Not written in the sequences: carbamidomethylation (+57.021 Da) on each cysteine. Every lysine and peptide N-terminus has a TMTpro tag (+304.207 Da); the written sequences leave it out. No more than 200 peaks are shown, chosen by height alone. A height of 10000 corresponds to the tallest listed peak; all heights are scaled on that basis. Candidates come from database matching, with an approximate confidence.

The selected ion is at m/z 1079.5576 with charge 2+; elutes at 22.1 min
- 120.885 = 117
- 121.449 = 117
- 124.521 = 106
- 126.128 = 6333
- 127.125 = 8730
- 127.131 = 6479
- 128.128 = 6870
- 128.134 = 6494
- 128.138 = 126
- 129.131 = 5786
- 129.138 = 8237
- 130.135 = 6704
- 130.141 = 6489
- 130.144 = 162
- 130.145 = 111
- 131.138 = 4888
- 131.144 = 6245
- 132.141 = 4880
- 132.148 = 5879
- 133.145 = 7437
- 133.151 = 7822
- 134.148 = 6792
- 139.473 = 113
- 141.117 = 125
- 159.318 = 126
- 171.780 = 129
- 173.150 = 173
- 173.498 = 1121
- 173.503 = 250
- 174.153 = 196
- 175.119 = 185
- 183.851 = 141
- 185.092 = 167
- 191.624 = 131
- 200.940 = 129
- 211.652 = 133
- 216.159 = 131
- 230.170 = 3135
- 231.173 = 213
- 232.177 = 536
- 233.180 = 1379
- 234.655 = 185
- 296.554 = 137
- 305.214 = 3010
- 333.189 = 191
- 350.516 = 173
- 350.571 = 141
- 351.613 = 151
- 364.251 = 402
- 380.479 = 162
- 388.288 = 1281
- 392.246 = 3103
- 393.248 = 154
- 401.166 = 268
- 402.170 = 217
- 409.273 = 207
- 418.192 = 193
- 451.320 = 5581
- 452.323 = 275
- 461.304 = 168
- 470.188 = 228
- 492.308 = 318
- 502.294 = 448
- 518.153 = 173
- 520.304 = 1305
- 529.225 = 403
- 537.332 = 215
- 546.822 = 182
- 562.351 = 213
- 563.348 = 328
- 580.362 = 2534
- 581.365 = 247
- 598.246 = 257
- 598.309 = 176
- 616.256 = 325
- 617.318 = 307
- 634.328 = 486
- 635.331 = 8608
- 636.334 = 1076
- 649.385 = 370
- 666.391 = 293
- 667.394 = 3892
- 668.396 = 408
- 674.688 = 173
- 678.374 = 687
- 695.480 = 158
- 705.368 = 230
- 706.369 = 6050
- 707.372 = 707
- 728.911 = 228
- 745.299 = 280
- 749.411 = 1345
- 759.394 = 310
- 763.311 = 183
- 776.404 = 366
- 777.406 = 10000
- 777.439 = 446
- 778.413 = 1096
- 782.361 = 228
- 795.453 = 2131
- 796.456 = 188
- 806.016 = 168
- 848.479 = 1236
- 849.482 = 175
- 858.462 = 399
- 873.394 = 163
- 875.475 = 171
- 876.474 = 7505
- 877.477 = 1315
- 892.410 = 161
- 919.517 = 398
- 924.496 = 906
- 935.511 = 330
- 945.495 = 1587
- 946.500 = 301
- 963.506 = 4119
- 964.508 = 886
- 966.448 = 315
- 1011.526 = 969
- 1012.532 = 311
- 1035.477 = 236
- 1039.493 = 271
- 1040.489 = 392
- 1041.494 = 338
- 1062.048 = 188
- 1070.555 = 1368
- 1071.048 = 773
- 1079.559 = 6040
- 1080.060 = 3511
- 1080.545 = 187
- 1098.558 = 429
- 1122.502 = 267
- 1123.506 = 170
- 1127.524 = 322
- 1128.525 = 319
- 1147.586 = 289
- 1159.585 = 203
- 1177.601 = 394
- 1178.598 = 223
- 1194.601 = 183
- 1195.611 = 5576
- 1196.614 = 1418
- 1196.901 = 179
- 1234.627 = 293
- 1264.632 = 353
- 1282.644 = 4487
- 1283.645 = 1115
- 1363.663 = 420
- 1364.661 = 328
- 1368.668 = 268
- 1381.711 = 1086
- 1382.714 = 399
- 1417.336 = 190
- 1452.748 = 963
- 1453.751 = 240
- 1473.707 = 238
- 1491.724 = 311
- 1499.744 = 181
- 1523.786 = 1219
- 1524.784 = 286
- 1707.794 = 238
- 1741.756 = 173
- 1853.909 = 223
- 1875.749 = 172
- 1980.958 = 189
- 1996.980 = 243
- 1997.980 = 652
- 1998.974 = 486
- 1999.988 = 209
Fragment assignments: 451.320 y1, 580.362 y2, 667.394 y3, 795.453 y4, 924.496 y5, 1011.526 y6, 1098.558 y7, 1195.611 y8, 598.309 y8^2, 1282.644 y9, 1381.711 y10, 1452.748 y11, 1523.786 y12, 392.246 b1, 520.304 b2, 635.331 b3, 706.369 b4, 777.406 b5, 876.474 b6, 963.506 b7, 1147.586 b9, 1234.627 b10, 1363.663 b11, 1491.724 b12, 1707.794 b14, 562.351 y2-H2O, 649.385 y3-H2O, 777.439 y4-H2O, 1177.601 y8-H2O, 1264.632 y9-H2O, 502.294 b2-H2O, 617.318 b3-H2O, 759.394 b5-H2O, 858.462 b6-H2O, 945.495 b7-H2O, 1473.707 b12-H2O, 364.251 a1, 492.308 a2, 678.374 a4, 749.411 a5, 848.479 a6, 935.511 a7, 1070.555 prec-H2O^2, 1079.559 prec^2, 185.092 internal SP, 401.166 internal PSSE, 529.225 internal PSSEQ, 616.256 internal PSSEQS, 305.214 whole tag, 126.128 tag reporter, 127.125 tag reporter, 127.131 tag reporter, 128.128 tag reporter, 128.134 tag reporter, 128.138 tag reporter, 129.131 tag reporter, 129.138 tag reporter, 130.135 tag reporter, 130.141 tag reporter, 130.144 tag reporter, 130.145 tag reporter, 131.138 tag reporter, 131.144 tag reporter, 132.141 tag reporter, 132.148 tag reporter, 133.145 tag reporter, 133.151 tag reporter, 134.148 tag reporter, 393.248 b1 M+1, 452.323 y1 M+1, 581.365 y2 M+1, 636.334 b3 M+1, 668.396 y3 M+1, 707.372 b4 M+1, 778.413 b5 M+1, 796.456 y4 M+1, 849.482 a6 M+1, 877.477 b6 M+1, 946.500 b7-H2O M+1, 964.508 b7 M+1, 1012.532 y6 M+1, 1071.048 prec-H2O^2 M+1, 1080.060 prec^2 M+1, 1178.598 y8-H2O M+1, 1196.614 y8 M+1, 1283.645 y9 M+1, 1364.661 b11 M+1, 1382.714 y10 M+1, 1453.751 y11 M+1, 1524.784 y12 M+1
Call: SQDAAVSPSSEQSEK
How sure: 99%
Competing matches: none
Formula: C77[13C]14H150N20[15N]4O35
Calculated mass: 2157.1047 Da
Share of listed intensity explained: 90%
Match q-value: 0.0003
Observed mass: 2157.101 Da

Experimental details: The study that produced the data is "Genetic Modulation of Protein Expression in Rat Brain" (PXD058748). Taxon: Rattus norvegicus. Sample conditions: material: whole brain. Protease used: trypsin. Setup: Orbitrap Fusion, HCD.